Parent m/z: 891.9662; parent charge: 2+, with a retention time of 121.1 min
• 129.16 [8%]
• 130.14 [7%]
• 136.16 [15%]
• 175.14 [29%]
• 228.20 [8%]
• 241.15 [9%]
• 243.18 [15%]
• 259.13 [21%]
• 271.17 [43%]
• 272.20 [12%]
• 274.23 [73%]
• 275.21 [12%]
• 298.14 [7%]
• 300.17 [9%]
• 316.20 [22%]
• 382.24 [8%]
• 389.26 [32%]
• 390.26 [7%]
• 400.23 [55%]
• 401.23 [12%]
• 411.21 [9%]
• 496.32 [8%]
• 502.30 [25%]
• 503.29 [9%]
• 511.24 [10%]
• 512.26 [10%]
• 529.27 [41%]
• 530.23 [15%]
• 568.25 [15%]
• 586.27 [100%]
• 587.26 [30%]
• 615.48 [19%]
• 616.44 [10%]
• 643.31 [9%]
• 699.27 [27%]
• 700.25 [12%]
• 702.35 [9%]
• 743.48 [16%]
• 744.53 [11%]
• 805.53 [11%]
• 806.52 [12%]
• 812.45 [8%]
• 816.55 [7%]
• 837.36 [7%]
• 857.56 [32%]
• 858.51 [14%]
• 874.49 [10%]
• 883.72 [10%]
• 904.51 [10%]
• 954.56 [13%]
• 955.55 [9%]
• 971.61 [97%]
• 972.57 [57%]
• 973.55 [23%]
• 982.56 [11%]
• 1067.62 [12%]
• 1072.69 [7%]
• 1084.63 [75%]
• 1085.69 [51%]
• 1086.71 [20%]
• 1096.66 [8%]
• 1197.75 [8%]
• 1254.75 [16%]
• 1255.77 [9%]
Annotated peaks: y1 +R = 175.14, y2 +V = 274.23, y3 +D = 389.26, y4 +L = 502.30, y5 +I = 615.48, y6 +Q = 743.48, y7 +N = 857.56, y8 +N = 971.61, y9 +I = 1084.63, y10 +L = 1197.75, y11 +G = 1254.75, b2 +[+27.9949]-EI = 271.17, b3 +E = 400.23, b4 +E = 529.27, b5 +G = 586.27, b6 +L = 699.27, b7 +I = 812.45, y8-NH3 = 954.56, y9-NH3 = 1067.62, b3-H2O = 382.24, b4-H2O = 511.24, b5-H2O = 568.25, a2 = 243.18, y3 M+1 = 390.26, b3 M+1 = 401.23, y4 M+1 = 503.29, b4 M+1 = 530.23, b5 M+1 = 587.26, y5 M+1 = 616.44, b6 M+1 = 700.25, y7 M+1 = 858.51, y8-NH3 M+1 = 955.55, y8 M+1 = 972.57, y9 M+1 = 1085.69, y11 M+1 = 1255.77
Sequence: [+27.9949]-EIEEGLINNQILDVR
Match probability: 85%
Close rivals: none of these, 15%
Molecular formula: C76H127N21O28 | Mass error: +1.1 ppm | Backbone bonds with an ion: 13 of 14 | Neutral mass: 1781.918 Da

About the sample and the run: Proteins were cut into peptides with trypsin. Instrument: Orbitrap Fusion, HCD. Fragment tolerance: 0.5 m/z.